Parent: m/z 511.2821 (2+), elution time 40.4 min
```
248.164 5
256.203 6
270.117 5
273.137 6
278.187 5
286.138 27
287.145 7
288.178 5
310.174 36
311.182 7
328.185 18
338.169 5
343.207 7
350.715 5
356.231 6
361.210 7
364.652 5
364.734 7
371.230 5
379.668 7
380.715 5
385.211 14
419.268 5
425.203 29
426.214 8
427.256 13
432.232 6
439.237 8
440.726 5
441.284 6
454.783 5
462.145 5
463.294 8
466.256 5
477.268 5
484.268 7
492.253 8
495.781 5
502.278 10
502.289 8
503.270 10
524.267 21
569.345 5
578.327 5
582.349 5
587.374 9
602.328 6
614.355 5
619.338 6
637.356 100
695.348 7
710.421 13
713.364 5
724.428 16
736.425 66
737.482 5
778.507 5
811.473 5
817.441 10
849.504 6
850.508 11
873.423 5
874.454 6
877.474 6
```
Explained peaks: 286.14 b3, 310.17 y2, 328.19 internal DLV, 385.21 b4, 425.20 y3, 427.26 internal VLVD, 502.28 precursor-H2O^2, 524.27 y4, 619.34 y5-H2O, 637.36 y5, 736.43 y6, 849.50 y7
Sequences that fit:
  GDLVLVDYK - 99%
Mods: none
Chemical formula: C47H76N10O15
Error: +0.5 ppm
Share of listed intensity explained: 51%
Bonds covered: 6 of 8
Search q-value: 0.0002
Measured neutral mass: 1020.550 Da
Order taken from the database: G1-D2, Y8-K9

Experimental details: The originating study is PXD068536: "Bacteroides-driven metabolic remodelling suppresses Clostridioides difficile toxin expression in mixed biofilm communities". Source species: Phocaeicola dorei CL02T00C15. The study asks how Bacteroides species change Clostridioides difficile toxin expression in mixed biofilms. Proteomics compares Phocaeicola (Bacteroides) dorei biofilms grown alone with biofilms co-cultured with C. difficile, three biological replicates each. Experimental condition: strain: CL02T00C15; medium: SAB+ broth. The enzyme used for digestion was trypsin. Acquisition instrument: timsTOF Pro.